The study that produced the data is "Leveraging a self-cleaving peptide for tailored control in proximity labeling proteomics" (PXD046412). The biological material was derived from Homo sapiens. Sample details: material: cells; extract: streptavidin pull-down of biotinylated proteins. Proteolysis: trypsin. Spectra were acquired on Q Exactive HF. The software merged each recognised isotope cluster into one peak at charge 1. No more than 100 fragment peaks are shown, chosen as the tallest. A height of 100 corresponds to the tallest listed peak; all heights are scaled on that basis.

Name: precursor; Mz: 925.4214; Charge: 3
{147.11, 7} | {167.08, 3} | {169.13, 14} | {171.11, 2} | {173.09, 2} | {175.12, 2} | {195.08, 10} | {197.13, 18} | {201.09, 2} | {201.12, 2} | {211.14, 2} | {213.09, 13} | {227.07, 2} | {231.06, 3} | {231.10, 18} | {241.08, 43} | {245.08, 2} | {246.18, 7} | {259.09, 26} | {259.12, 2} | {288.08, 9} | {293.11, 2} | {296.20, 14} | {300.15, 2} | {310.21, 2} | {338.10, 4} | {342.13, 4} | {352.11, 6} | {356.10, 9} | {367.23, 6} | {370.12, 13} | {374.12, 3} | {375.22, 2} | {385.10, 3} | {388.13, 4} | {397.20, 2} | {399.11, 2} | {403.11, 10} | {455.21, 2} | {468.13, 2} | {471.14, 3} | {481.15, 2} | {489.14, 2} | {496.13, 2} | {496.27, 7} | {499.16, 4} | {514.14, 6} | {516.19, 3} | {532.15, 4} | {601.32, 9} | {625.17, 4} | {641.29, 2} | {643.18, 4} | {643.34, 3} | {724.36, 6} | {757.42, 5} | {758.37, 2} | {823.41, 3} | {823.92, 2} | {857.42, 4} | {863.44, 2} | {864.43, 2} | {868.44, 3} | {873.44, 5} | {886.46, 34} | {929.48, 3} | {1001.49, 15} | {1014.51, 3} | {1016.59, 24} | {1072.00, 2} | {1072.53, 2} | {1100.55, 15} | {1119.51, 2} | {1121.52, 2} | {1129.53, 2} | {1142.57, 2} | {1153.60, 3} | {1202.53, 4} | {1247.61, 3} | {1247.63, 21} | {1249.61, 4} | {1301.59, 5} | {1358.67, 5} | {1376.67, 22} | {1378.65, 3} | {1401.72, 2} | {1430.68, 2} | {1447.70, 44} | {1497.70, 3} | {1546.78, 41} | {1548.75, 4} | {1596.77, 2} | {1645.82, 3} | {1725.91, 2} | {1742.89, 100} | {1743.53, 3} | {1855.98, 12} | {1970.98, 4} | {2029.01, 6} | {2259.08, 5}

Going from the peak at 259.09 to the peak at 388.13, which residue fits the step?
The interval measures 129.04 and matches glutamate (E), residue mass 129.04.

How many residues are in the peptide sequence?
It has 24 residues.

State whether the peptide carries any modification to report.
No, nothing to report.

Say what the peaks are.
y(1) = 147.11, y(2) = 246.18, y(3) = 375.22, y(5) = 601.32, y(6) = 757.42, y(7) = 886.46, y(8) = 1001.49, y(9) = 1100.55, y(10) = 1247.63, y(11) = 1376.67, y(12) = 1447.70, y(12)++ = 724.36, y(13) = 1546.78, y(15) = 1742.89, y(16) = 1855.98, y(18)++ = 1014.51, b(2) = 259.09, b(3) = 388.13, y(7)-H2O = 868.44, y(11)-H2O = 1358.67, y(12)-NH3 = 1430.68, y(15)-NH3++ = 863.44, b(2)-H2O = 241.08, b(3)-H2O = 370.12, b(4)-H2O = 499.16, a(2) = 231.10, int(PV-CO) = 169.13, int(VA) = 171.11, int(AE-CO) = 173.09, int(PV) = 197.13, int(AE) = 201.09, int(LP) = 211.14, int(ED-H2O) = 227.07, int(DD) = 231.06, int(ED) = 245.08, int(DDG) = 288.08, int(PVV) = 296.20, int(VAE) = 300.15, int(LPV) = 310.21, int(PVVA) = 367.23, int(EED) = 374.12, int(DDGD) = 403.11, int(PEEV) = 455.21, int(EEDD) = 489.14, int(PVVAE) = 496.27

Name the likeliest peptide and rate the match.
  EEEEDDGDLPVVAEFVDERPEEVK: 99%

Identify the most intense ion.
m/z 1742.89 corresponds to y(15), i.e. the last 15 residues (PVVAEFVDERPEEVK), charge 1+.

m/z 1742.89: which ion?
m/z 1742.89 is assigned as y(15), that is, the last 15 residues (PVVAEFVDERPEEVK), charge 1+.

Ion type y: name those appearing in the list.
y1, y2, y3, y5, y6, y7, y8, y9, y10, y11, y12, y13, y15, y16 and y18.